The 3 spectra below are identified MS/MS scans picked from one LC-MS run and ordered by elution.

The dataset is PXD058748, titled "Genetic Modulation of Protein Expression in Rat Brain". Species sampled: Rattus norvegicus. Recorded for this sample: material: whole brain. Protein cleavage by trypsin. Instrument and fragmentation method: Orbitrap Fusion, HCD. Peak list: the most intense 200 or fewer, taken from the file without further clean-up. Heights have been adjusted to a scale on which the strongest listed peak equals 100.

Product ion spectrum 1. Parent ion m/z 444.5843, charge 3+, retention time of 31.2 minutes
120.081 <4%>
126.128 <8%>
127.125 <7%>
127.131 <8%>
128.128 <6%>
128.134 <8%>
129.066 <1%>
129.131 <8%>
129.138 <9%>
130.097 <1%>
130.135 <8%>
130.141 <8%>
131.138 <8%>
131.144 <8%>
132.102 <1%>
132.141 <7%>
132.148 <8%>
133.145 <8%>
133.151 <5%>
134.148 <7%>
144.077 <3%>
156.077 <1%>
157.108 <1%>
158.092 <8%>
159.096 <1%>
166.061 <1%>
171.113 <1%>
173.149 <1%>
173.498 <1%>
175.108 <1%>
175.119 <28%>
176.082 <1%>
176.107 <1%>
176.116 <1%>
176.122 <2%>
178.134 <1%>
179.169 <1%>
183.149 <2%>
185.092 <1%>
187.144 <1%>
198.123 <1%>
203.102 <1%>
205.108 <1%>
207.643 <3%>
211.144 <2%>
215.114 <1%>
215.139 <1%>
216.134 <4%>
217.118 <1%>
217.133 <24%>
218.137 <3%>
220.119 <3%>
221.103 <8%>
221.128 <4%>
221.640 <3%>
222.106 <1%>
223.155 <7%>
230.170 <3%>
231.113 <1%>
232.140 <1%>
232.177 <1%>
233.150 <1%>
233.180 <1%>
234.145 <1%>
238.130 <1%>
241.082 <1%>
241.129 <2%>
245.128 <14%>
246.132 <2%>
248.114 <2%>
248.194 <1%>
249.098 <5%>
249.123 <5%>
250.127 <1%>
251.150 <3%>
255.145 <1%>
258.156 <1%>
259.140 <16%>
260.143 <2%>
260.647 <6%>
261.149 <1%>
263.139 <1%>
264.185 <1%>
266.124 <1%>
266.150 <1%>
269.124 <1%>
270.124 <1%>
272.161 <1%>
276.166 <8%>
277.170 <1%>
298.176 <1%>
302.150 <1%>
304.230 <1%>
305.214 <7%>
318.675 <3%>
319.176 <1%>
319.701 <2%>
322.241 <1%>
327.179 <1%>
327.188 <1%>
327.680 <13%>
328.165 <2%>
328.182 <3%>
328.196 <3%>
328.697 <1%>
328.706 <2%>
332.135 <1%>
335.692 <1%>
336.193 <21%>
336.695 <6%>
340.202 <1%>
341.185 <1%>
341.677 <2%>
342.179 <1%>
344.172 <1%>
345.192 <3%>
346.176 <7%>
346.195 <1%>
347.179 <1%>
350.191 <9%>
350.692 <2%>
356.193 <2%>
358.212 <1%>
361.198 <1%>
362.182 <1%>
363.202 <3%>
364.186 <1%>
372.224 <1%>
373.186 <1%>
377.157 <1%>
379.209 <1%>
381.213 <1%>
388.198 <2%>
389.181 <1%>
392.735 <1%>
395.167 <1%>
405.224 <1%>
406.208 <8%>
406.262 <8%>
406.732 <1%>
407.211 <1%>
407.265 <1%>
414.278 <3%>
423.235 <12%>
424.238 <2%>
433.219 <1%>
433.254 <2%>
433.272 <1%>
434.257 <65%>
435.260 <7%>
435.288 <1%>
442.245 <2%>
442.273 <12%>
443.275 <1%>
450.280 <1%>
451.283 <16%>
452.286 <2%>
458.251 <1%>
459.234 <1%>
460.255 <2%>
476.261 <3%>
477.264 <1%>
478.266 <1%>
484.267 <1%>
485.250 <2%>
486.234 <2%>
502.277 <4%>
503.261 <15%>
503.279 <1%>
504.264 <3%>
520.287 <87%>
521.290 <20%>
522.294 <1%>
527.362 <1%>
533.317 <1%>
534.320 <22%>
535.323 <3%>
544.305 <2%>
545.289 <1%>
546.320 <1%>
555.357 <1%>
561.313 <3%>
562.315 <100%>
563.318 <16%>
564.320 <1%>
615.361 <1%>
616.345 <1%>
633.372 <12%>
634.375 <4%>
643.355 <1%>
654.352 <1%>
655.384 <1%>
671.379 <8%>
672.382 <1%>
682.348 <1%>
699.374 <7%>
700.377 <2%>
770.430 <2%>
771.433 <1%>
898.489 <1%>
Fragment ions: 175.12 y1+ +R, 276.17 y2+ +T, 423.24 y3+ +F, 520.29 y4+ +P, 260.65 y4++, 633.37 y5+ +L, 770.43 y6+ +H, 898.49 y7+ +Q, 434.26 b1+ +(tmtpro)-E, 562.32 b2+ +Q, 699.37 b3+ +H, 350.19 b3++, 406.73 b4++ +L, 157.11 y1-H2O+, 158.09 y1-NH3+, 258.16 y2-H2O+, 259.14 y2-NH3+, 405.22 y3-H2O+, 406.21 y3-NH3+, 502.28 y4-H2O+, 503.26 y4-NH3+, 615.36 y5-H2O+, 616.35 y5-NH3+, 544.31 b2-H2O+, 545.29 b2-NH3+, 682.35 b3-NH3+, 341.19 b3-H2O++, 341.68 b3-NH3++, 406.26 a1+, 534.32 a2+, 671.38 a3+, 183.15 LP-CO internal, 211.14 LP internal, 217.13 PF-CO internal, 221.13 FT-CO internal, 223.16 HL-CO internal, 231.11 FT-H2O internal, 238.13 QH-CO internal, 245.13 PF internal, 249.12 FT internal, 251.15 HL internal, 266.12 QH internal, 328.17 PFT-H2O internal, 346.18 PFT internal, 358.21 LPF internal, 379.21 QHL internal, 476.26 QHLP internal, 120.08 F immonium, 305.21 whole tag, 126.13 reporter ion, 127.13 reporter ion, 127.13 reporter ion, 128.13 reporter ion, 128.13 reporter ion, 129.13 reporter ion, 129.14 reporter ion, 130.14 reporter ion, 130.14 reporter ion, 131.14 reporter ion, 131.14 reporter ion, 132.14 reporter ion, 132.15 reporter ion, 133.15 reporter ion, 133.15 reporter ion, 134.15 reporter ion, 159.10 y1-NH3+ iso1, 218.14 PF-CO internal iso1, 246.13 PF internal iso1, 250.13 FT internal iso1, 260.14 y2-NH3+ iso1, 261.15 y4++ iso1, 277.17 y2+ iso1, 342.18 b3-NH3++ iso1, 347.18 PFT internal iso1, 350.69 b3++ iso1, 407.21 y3-NH3+ iso1, 407.27 a1+ iso1, 424.24 y3+ iso1, 435.26 b1+ iso1, 477.26 QHLP internal iso1, 503.28 y4-H2O+ iso1, 504.26 y4-NH3+ iso1, 521.29 y4+ iso1, 522.29 y4+ iso2, 535.32 a2+ iso1, 563.32 b2+ iso1, 564.32 b2+ iso2, 634.38 y5+ iso1, 672.38 a3+ iso1, 700.38 b3+ iso1, 771.43 y6+ iso1
Candidate: (tmtpro)-EQHLPFTR
Assignment confidence: 99%
Next best: n/a
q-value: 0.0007

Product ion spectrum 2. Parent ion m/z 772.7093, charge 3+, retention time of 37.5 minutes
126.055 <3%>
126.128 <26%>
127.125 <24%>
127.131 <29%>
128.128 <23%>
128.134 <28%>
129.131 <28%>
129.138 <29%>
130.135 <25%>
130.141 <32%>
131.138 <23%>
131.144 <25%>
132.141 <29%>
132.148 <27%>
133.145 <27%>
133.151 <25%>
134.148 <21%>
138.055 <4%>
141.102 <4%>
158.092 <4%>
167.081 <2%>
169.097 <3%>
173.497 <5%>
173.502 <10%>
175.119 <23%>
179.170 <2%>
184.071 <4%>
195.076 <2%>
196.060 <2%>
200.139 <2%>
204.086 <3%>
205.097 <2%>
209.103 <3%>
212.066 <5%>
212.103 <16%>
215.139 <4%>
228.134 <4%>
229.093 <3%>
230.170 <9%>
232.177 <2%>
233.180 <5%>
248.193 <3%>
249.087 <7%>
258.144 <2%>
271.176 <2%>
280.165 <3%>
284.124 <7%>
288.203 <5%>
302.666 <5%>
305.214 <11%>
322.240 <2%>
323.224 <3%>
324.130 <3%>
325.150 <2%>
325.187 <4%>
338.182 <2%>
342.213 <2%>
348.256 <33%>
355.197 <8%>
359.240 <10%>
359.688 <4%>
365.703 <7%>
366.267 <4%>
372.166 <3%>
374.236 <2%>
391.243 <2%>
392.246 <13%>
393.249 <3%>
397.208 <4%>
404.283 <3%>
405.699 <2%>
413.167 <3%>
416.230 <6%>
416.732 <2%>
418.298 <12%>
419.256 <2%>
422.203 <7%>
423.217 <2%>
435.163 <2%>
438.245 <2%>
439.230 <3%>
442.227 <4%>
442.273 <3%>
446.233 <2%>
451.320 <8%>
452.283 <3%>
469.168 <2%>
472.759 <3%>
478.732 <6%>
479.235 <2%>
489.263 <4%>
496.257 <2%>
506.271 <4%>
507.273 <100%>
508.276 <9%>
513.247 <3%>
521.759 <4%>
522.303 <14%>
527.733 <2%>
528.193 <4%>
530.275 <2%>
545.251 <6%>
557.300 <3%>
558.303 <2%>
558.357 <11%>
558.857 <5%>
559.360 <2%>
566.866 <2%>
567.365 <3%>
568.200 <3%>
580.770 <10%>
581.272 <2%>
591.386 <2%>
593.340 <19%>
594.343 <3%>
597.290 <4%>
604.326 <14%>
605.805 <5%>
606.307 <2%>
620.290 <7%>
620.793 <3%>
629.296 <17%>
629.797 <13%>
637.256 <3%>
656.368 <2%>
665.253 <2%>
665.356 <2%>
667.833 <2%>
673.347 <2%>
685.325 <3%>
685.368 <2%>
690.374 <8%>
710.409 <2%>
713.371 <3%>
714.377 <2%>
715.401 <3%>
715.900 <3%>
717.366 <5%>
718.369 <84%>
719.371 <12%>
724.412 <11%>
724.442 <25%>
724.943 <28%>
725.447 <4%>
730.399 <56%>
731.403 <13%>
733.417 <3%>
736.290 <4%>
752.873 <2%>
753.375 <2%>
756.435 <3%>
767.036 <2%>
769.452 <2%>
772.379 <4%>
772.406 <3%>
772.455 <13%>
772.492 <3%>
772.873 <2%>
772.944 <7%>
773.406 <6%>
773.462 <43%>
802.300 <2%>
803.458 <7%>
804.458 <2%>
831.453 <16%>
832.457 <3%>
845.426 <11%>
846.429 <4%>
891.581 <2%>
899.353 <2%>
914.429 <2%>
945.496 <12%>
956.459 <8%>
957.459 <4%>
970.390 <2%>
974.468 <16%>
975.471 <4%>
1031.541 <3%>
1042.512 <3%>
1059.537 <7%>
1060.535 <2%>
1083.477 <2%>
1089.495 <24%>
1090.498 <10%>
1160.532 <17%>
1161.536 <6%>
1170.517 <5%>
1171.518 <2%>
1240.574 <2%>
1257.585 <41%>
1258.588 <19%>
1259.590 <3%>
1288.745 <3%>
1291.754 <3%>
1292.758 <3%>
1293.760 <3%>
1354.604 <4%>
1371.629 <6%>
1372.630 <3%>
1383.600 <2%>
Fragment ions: 175.12 y1+ +R, 288.20 y2+ +L, 359.24 y3+ +A, 522.30 y4+ +Y, 593.34 y5+ +A, 730.40 y6+ +H, 365.70 y6++, 845.43 y7+ +D, 423.22 y7++, 974.47 y8+ +E, 1089.50 y9+ +D, 545.25 y9++, 1160.53 y10+ +A, 580.77 y10++, 1257.59 y11+ +P, 629.30 y11++, 1371.63 y12+ +N, 392.25 b1+ +(tmtpro)-S, 507.27 b2+ +D, 604.33 b3+ +P, 718.37 b4+ +N, 831.45 b5+ +L, 945.50 b6+ +N, 1059.54 b7+ +N, 158.09 y1-NH3+, 271.18 y2-NH3+, 342.21 y3-NH3+, 713.37 y6-NH3+, 956.46 y8-H2O+, 478.73 y8-H2O++, 620.29 y11-H2O++, 1354.60 y12-NH3+, 489.26 b2-H2O+, 1042.51 b7-NH3+, 690.37 a4+, 803.46 a5+, 1031.54 a7+, 767.04 precursor-NH3+++, 141.10 PA-CO internal, 169.10 PA internal, 200.14 NL-CO internal, 209.10 HA internal, 212.10 PN internal, 228.13 NL internal, 229.09 NN internal, 284.12 PAD internal, 324.13 DHA internal, 325.19 PNL internal, 372.17 HAY internal, 413.17 PADE internal, 439.23 PNLN internal, 528.19 PADED internal, 665.25 PADEDH internal, 305.21 whole tag, 126.13 reporter ion, 127.13 reporter ion, 127.13 reporter ion, 128.13 reporter ion, 128.13 reporter ion, 129.13 reporter ion, 129.14 reporter ion, 130.14 reporter ion, 130.14 reporter ion, 131.14 reporter ion, 131.14 reporter ion, 132.14 reporter ion, 132.15 reporter ion, 133.15 reporter ion, 133.15 reporter ion, 134.15 reporter ion, 393.25 b1+ iso1, 479.24 y8-H2O++ iso1, 508.28 b2+ iso1, 581.27 y10++ iso1, 594.34 y5+ iso1, 620.79 y11-H2O++ iso1, 629.80 y11++ iso1, 714.38 y6-NH3+ iso1, 719.37 b4+ iso1, 731.40 y6+ iso1, 804.46 a5+ iso1, 832.46 b5+ iso1, 846.43 y7+ iso1, 957.46 y8-H2O+ iso1, 975.47 y8+ iso1, 1060.54 b7+ iso1, 1090.50 y9+ iso1, 1161.54 y10+ iso1, 1258.59 y11+ iso1, 1259.59 y11+ iso2, 1372.63 y12+ iso1
Candidate: (tmtpro)-SDPNLNNPADEDHAYALR
Assignment confidence: 99%
Next best: n/a
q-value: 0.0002

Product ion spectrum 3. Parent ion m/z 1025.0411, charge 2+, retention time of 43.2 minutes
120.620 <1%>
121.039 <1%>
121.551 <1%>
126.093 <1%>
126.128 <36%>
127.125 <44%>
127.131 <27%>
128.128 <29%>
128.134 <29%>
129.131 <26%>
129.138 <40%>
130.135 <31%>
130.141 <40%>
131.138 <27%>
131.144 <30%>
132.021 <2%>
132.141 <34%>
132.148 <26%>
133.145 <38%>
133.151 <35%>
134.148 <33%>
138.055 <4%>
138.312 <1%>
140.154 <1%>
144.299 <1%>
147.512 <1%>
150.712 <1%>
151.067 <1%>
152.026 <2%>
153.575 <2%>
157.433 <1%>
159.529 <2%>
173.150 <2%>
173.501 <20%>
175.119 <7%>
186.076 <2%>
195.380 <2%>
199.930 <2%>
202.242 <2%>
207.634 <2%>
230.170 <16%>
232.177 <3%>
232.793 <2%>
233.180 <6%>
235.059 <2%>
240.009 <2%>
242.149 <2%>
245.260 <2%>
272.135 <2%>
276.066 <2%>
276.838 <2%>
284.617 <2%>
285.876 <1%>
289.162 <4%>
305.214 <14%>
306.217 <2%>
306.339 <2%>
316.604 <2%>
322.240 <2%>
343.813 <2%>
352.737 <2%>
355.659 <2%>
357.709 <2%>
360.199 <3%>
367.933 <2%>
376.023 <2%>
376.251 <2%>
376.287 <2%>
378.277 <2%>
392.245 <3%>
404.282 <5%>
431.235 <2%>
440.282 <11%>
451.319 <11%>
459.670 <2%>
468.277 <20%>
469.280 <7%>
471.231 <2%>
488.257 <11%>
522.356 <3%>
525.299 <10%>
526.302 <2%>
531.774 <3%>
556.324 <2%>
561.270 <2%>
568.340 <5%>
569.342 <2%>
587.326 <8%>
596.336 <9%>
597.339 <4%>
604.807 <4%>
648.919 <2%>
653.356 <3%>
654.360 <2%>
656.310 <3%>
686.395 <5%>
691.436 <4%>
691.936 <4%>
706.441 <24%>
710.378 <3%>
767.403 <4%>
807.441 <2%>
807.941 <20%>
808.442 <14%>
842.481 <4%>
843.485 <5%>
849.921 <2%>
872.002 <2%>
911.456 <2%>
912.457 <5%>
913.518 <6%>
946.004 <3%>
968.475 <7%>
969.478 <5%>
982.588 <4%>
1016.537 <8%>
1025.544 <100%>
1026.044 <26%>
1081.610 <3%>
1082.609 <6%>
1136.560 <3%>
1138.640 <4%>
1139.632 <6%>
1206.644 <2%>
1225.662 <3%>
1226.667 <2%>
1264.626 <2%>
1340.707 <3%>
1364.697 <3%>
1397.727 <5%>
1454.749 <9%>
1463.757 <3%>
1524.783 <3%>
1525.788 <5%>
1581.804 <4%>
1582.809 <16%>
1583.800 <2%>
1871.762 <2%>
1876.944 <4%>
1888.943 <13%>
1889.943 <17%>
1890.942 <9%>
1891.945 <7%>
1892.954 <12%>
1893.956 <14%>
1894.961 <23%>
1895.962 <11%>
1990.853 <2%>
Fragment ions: 175.12 y1+ +R, 289.16 y3+ +GG, 360.20 y4+ +A, 431.24 y5+ +A, 488.26 y6+ +G, 587.33 y7+ +V, 686.40 y8+ +V, 842.48 y10+ +GV, 913.52 y11+ +A, 1081.61 y13+ +PA, 1138.64 y14+ +G, 1225.66 y15+ +S, 1524.78 y20+, 1581.80 y21+ +G, 468.28 b1+ +(tmtpro)-Y, 525.30 b2+ +G, 596.34 b3+ +A, 653.36 b4+ +G, 710.38 b5+ +G, 767.40 b6+ +G, 911.46 b8+ +GS, 968.48 b9+ +G, 1136.56 b11+ +PA, 1264.63 b13+ +AG, 272.14 y3-NH3+, 471.23 y6-NH3+, 440.28 a1+, 568.34 a3+, 1016.54 precursor-NH3++, 305.21 whole tag, 126.13 reporter ion, 127.13 reporter ion, 127.13 reporter ion, 128.13 reporter ion, 128.13 reporter ion, 129.13 reporter ion, 129.14 reporter ion, 130.14 reporter ion, 130.14 reporter ion, 131.14 reporter ion, 131.14 reporter ion, 132.14 reporter ion, 132.15 reporter ion, 133.15 reporter ion, 133.15 reporter ion, 134.15 reporter ion, 306.22 whole tag iso1, 469.28 b1+ iso1, 526.30 b2+ iso1, 569.34 a3+ iso1, 597.34 b3+ iso1, 654.36 b4+ iso1, 969.48 b9+ iso1, 1226.67 y15+ iso1, 1525.79 y20+ iso1
Candidate: (tmtpro)-YGAGGGGSGPAAGVVVGAAGGR
Assignment confidence: 99%
Next best: n/a
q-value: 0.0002